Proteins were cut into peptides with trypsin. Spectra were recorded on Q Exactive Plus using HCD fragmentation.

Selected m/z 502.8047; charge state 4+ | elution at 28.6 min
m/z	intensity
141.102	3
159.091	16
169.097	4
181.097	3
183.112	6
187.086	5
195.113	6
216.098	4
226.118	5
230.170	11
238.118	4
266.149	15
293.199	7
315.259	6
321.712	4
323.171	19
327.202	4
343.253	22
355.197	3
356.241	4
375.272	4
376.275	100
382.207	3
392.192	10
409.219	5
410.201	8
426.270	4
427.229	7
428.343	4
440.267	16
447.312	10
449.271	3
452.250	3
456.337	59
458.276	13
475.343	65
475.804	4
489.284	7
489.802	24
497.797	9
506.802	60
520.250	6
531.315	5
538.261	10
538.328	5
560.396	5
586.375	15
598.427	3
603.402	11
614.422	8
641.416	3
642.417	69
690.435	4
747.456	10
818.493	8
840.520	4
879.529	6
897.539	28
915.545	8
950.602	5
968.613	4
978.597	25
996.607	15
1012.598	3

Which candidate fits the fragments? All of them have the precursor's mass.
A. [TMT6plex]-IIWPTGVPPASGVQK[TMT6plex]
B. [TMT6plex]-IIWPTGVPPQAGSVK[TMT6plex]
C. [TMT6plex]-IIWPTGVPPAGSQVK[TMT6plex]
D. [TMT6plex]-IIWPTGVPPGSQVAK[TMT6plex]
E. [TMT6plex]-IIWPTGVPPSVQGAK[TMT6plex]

[TMT6plex]-IIWPTGVPPAGSQVK[TMT6plex], choice C.

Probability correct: 99%
Labelled peaks: 376.275 = y1+, 475.343 = y2+, 603.402 = y3+, 690.435 = y4+, 747.456 = y5+, 818.493 = y6+, 915.545 = y7+, 458.276 = y7++, 1012.598 = y8+, 506.802 = y8++, 343.253 = b1+, 456.337 = b2+, 642.417 = b3+, 840.520 = b5+, 897.539 = b6+, 996.607 = b7+, 586.375 = y3-NH3+, 449.271 = y7-H2O++, 497.797 = y8-H2O++, 879.529 = b6-H2O+, 978.597 = b7-H2O+, 315.259 = a1+, 428.343 = a2+, 614.422 = a3+, 968.613 = a7+, 141.102 = int PA-CO, 169.097 = int PA, 195.113 = int PP, 216.098 = int SQ, 226.118 = int PAG, 266.149 = int PPA, 323.171 = int PPAG, 355.197 = int PTGV, 410.201 = int PPAGS, 452.250 = int PTGVP, 538.261 = int PPAGSQ, 159.091 = imm(W), 230.170 = whole tag